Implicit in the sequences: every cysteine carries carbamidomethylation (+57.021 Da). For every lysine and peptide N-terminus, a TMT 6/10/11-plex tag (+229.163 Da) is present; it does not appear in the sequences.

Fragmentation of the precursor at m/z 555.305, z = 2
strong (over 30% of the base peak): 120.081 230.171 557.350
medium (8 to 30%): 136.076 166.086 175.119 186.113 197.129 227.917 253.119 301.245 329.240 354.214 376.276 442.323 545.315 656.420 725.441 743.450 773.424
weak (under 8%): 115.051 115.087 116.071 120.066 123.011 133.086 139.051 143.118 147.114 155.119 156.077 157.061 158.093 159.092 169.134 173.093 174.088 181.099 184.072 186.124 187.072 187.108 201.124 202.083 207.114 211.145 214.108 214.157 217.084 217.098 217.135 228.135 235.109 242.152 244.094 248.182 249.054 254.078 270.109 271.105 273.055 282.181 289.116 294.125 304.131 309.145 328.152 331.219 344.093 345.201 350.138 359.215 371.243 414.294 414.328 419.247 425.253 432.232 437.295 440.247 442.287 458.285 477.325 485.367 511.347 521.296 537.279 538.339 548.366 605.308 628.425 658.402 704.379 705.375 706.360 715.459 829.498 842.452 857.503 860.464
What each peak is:
| m/z | ion |
|---|---|
| 120.081 | immonium F |
| 166.086 | y1 |
| 174.088 | internal-SN-CO |
| 184.072 | internal-SN-H2O |
| 187.108 | internal-VS |
| 202.083 | internal-SN |
| 230.171 | cleaved tag |
| 235.109 | y2-H2O |
| 253.119 | y2 |
| 271.105 | internal-SNS-H2O |
| 289.116 | internal-SNS |
| 301.245 | a1 |
| 329.240 | b1 |
| 350.138 | y3-NH3 |
| 414.328 | a2 |
| 442.323 | b2 |
| 557.350 | b3 |
| 628.425 | a4 |
| 656.420 | b4 |
| 715.459 | a5 |
| 725.441 | b5-H2O |
| 743.450 | b5 |
| 829.498 | a6 |
| 857.503 | b6 |
Top hit: VLDVSNSF
Est. probability: 0.99
PTMs: only the fixed ones; Elemental formula: C47[13C]4H81N10[15N]O16; Calculated mass: 1108.5967 Da; Matched intensity: 50%; Cleavages seen: 7 of 7; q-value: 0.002; Specificity: one end was not made by the enzyme; Residues whose order the peaks leave open: none

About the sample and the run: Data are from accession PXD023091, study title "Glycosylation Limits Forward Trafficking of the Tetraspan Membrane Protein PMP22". The sample under study is from Homo sapiens. Recorded for this sample: strain: HEK293; material: cell lysate; treatment: anti-myc co-immunoprecipitation (PMP22 bait); extract: anti-myc immunoprecipitate; method: TMT 6-plex, MudPIT LC-MS/MS. Cleavage enzyme: trypsin. MS2 fragmentation method: HCD.